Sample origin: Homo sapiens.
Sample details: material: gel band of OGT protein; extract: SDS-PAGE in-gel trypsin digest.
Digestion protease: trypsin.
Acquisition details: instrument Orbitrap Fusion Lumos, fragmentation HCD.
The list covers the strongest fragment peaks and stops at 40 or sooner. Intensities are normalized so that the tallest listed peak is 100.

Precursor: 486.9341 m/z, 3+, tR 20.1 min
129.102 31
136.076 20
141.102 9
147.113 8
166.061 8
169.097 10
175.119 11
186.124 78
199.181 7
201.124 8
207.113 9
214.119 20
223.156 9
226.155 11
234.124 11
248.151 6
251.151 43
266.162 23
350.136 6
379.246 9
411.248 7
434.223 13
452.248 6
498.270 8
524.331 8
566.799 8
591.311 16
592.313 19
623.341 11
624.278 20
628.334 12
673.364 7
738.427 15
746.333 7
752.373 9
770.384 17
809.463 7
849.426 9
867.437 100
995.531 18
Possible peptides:
1. NVLHKPPYEHPK 99%
Precursor mass error: +1.7 ppm | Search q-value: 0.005 | Source protein: UDP-N-acetylglucosamine--peptide N-acetylglucosaminyltransferase 110 kDa subunit (OGT, O15294) | Taxon: Homo sapiens
Explained peaks: y1 (147.113) | y6 (770.384) | y7 (867.437) | y7++ (434.223) | y8 (995.531) | y8++ (498.270) | y9++ (566.799) | y10++ (623.341) | b2 (214.119) | y1-H2O (129.102) | y2-H2O (226.155) | y6-H2O (752.373) | y7-H2O (849.426) | a2 (186.124) | internal LH-CO (223.156) | internal LH (251.151) | internal HK (266.162) | internal LHK (379.246) | internal PPYEH (624.278) | imm Y (136.076)